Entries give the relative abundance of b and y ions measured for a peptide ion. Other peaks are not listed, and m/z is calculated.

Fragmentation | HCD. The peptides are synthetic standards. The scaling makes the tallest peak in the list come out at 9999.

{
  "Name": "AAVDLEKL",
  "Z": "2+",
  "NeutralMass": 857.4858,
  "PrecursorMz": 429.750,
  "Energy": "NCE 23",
  "moz": [132.10,143.08,242.15,260.20,357.18,358.71,364.20,389.24,394.23,470.26,502.32,599.30,617.35,716.42,727.40,787.46],
  "ab": [774,4719,1359,1282,675,3901,142,1006,370,280,2466,561,9340,9999,372,1889],
  "assignment": ["y1","b2","b3","y2","b4","y6++","b7++","y3","y7++","b5","y4","b6","y5","y6","b7","y7"]
}

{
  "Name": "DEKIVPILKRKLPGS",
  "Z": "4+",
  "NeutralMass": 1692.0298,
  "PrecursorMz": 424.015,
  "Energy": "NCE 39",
  "moz": [106.05,163.07,245.08,260.12,370.24,373.17,393.25,449.80,478.64,486.26,501.30,506.34,554.86,585.32,657.40,785.50,898.58,1011.67,1108.72],
  "ab": [1110,162,1114,8427,1083,3464,472,3235,97,9999,139,3159,6083,1368,1050,2302,5092,1227,116],
  "assignment": ["y1","y2","b2","y3","y10+++","b3","y7++","y8++","b12+++","b4","y5","y9++","y10++","b5","y6","y7","y8","y9","y10"]
}

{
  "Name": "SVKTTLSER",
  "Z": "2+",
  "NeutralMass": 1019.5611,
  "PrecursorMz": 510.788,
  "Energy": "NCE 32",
  "moz": [175.12,187.11,304.16,315.20,391.19,416.25,417.74,467.27,504.28,517.30,605.33,630.38,706.37,834.47,846.46],
  "ab": [1085,868,144,249,804,669,5175,328,1185,116,4292,54,9999,4553,35],
  "assignment": ["y1","b2","y2","b3","y3","b4","y7++","y8++","y4","b5","y5","b6","y6","y7","b8"]
}

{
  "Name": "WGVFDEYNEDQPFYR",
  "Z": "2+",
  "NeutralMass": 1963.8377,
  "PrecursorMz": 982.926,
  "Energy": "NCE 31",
  "moz": [175.12,244.11,338.18,343.18,485.25,490.24,582.30,605.27,710.36,734.31,825.39,897.38,954.43,1068.47,1231.54,1360.58,1475.61,1622.68,1721.74,1778.77],
  "ab": [1883,9999,1005,2866,685,205,7167,391,7001,359,2248,286,2522,5253,5893,3955,4726,4824,626,1030],
  "assignment": ["y1","b2","y2","b3","y3","b4","y4","b5","y5","b6","y6","b7","y7","y8","y9","y10","y11","y12","y13","y14"]
}

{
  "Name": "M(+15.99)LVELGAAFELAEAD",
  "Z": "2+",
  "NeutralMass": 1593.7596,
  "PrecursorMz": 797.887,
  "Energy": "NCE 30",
  "moz": [134.04,205.08,261.13,360.20,489.24,602.32,730.38,801.42,1077.53,1190.61],
  "ab": [4938,3801,2483,4511,2254,1523,1846,6098,9999,1405],
  "assignment": ["y1","y2","b2","b3","b4","b5","b7","b8","b10","b11"]
}

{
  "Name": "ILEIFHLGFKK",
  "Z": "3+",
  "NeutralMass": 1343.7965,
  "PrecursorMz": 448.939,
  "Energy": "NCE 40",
  "moz": [147.11,227.18,275.21,356.22,365.22,422.28,438.76,479.30,495.30,559.82,592.38,616.36,616.37,729.44,753.43,876.51,989.59,1118.64],
  "ab": [9999,4152,4724,4047,5947,1681,3742,9784,1516,991,8949,539,539,7309,613,6327,1966,592],
  "assignment": ["y1","b2","y2","b3","y6++","y3","y7++","y4","y8++","y9++","y5","y10++","b5","y6","b6","y7","y8","y9"]
}

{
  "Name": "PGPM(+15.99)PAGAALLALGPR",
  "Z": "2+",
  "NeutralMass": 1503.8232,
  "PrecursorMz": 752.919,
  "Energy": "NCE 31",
  "moz": [155.08,175.12,252.13,272.17,329.19,399.17,442.28,496.22,513.31,553.84,567.26,624.28,626.40,627.36,675.88,695.32,704.39,739.48,810.52,879.44,881.56,938.58,992.52,1009.62,1106.67,1176.64,1253.70],
  "ab": [1197,444,1124,167,683,4987,288,165,528,1770,527,66,590,322,3315,235,1197,549,1077,165,518,1935,123,686,9999,133,285],
  "assignment": ["b2","y1","b3","y2","y3","b4","y4","b5","y5","y12++","b6","b7","y6","y13++","y14++","b8","y15++","y7","y8","b10","y9","y10","b11","y11","y12","b13","y13"]
}

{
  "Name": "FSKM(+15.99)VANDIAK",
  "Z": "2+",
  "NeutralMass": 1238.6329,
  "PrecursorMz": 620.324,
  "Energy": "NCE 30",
  "moz": [147.11,218.15,235.11,331.23,363.20,455.21,503.27,510.24,546.79,560.30,609.31,631.34,730.41,877.44,909.41,1005.54],
  "ab": [8363,6205,892,3484,3640,3571,9999,890,5092,2678,891,5878,7338,8666,2795,1766],
  "assignment": ["y1","y2","b2","y3","b3","b8++","y9++","b4","y10++","y5","b5","y6","y7","y8","b8","y9"]
}

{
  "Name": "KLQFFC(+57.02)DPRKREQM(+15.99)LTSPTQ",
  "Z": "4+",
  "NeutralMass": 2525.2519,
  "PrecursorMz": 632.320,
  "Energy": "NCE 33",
  "moz": [147.08,242.19,248.12,345.18,370.24,517.31,664.38,699.02,728.03,794.07,794.42,867.45,939.44,1048.03],
  "ab": [9999,446,531,406,606,264,283,224,1123,310,435,120,4213,179],
  "assignment": ["y1","b2","y2","y3","b3","b4","b5","b16+++","b17+++","b19+++","y13++","b13++","b7","b16++"]
}

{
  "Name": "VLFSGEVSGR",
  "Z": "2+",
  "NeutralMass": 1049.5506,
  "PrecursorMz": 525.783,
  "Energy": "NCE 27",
  "moz": [175.12,213.16,232.14,319.17,346.17,360.23,418.24,419.71,447.26,476.25,504.28,547.28,604.30,633.32,691.34,838.41,951.49],
  "ab": [72,4057,115,467,32,518,690,1748,182,397,27,417,2561,93,4641,9999,659],
  "assignment": ["y1","b2","y2","y3","y7++","b3","y4","y8++","b4","y9++","b5","y5","y6","b6","y7","y8","y9"]
}

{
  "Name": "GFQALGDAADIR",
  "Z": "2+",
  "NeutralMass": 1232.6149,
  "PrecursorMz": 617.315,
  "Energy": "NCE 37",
  "moz": [175.12,205.10,288.20,333.16,403.23,404.19,474.27,517.28,545.30,574.30,660.33,689.33,717.35,830.44,901.47,1029.53],
  "ab": [1459,1756,9999,2981,341,1214,330,63,3291,17,727,15,4636,2602,2334,220],
  "assignment": ["y1","b2","y2","b3","y3","b4","y4","b5","y5","b6","y6","b7","y7","y8","y9","y10"]
}